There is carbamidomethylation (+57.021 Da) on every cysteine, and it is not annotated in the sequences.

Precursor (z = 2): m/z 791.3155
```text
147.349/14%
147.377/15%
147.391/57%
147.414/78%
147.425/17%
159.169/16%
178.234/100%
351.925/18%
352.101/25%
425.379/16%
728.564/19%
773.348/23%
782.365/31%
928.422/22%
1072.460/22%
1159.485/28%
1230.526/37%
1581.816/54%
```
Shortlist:
1) M[Oxidation]GM[Oxidation]ASGSFEESMSAK, probability 90%
Mass error: +0.5 ppm
Bond coverage: 4 of 14
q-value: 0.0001
Protein: Integrin beta (LOC113504609, A0A7E5WQ73)
Species: Trichoplusia ni
Peak labels: y8 = 928.422, y10 = 1072.460, y11 = 1159.485, y12 = 1230.526, b3 = 352.101

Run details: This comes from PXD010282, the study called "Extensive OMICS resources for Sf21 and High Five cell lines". The study's record names Spodoptera frugiperda and Trichoplusia ni. The sample: strain: High Five; material: cells; extract: tryptic peptides, high pH reversed-phase prefractionated; method: MaxQuant Andromeda peak list, HCD FTMS. The proteins were cleaved with trypsin. Note that fragments of known charge are reported as if singly charged.